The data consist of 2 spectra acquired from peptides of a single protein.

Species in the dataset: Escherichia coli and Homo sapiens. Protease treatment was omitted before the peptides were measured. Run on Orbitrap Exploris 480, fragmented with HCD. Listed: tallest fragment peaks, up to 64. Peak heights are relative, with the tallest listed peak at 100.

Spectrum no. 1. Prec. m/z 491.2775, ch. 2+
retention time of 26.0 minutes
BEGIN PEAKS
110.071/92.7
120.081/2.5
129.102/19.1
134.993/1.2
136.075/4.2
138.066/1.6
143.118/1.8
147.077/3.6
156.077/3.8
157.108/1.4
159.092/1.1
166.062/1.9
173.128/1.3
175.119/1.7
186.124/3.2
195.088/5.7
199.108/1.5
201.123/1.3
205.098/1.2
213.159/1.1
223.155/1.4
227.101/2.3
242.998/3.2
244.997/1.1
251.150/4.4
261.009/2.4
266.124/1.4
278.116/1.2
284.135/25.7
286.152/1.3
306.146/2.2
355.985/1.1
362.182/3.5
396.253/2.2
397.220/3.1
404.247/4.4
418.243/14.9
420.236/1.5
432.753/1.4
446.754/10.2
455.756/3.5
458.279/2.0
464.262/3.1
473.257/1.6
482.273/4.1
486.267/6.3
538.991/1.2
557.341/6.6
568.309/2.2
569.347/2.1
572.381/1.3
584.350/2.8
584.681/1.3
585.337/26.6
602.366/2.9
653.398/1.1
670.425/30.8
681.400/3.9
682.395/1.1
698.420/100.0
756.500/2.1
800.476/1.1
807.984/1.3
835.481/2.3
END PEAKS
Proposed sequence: RESIVLHGA
P(correct): 99%
Matched peaks: 147.077 -> y2 | 284.135 -> y3 | 397.220 -> y4 | 286.152 -> b2 | 486.267 -> b4 | 585.337 -> b5 | 698.420 -> b6 | 835.481 -> b7 | 418.243 -> b7^2 | 446.754 -> b8^2 | 266.124 -> y3-18 | 568.309 -> b5-17 | 681.400 -> b6-17 | 557.341 -> a5 | 670.425 -> a6 | 482.273 -> p-18^2 | 173.128 -> internal SI-28 | 195.088 -> internal HG | 201.123 -> internal SI | 213.159 -> internal IV | 223.155 -> internal LH-28 | 251.150 -> internal LH | 110.071 -> Imm-H

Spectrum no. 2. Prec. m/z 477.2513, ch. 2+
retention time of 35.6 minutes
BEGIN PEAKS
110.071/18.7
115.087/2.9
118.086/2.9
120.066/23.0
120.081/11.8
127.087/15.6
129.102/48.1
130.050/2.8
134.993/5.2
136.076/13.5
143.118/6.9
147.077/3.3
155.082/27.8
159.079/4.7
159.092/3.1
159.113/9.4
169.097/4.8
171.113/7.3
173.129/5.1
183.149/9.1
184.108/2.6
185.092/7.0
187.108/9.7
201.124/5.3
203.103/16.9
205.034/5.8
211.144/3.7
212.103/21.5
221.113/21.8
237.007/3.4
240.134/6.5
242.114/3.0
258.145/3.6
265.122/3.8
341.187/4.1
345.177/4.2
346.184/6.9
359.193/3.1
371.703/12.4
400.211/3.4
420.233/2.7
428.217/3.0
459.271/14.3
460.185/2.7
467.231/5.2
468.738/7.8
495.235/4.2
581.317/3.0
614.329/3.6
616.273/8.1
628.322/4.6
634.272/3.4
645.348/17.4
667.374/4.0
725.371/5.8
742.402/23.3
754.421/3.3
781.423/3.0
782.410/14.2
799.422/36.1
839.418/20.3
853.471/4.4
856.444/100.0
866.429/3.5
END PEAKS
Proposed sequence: PGGPWIRGN
P(correct): 99%
Matched peaks: 346.184 -> y3 | 459.271 -> y4 | 645.348 -> y5 | 742.402 -> y6 | 371.703 -> y6^2 | 799.422 -> y7 | 400.211 -> y7^2 | 856.444 -> y8 | 155.082 -> b2 | 212.103 -> b3 | 495.235 -> b5 | 628.322 -> y5-17 | 725.371 -> y6-17 | 839.418 -> y8-17 | 127.087 -> a2 | 184.108 -> a3 | 468.738 -> p-17^2 | 159.092 -> Imm-W

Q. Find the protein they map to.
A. Mannose-1-phosphate guanylyltransferase regulatory subunit alpha (GMPPA, Q96IJ6, Homo sapiens).

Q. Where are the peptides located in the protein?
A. PGGPWIRGN (278-286), RESIVLHGA (320-328).

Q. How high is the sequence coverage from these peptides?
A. Of the 420 residues in the protein, the peptides cover 18, or 4%.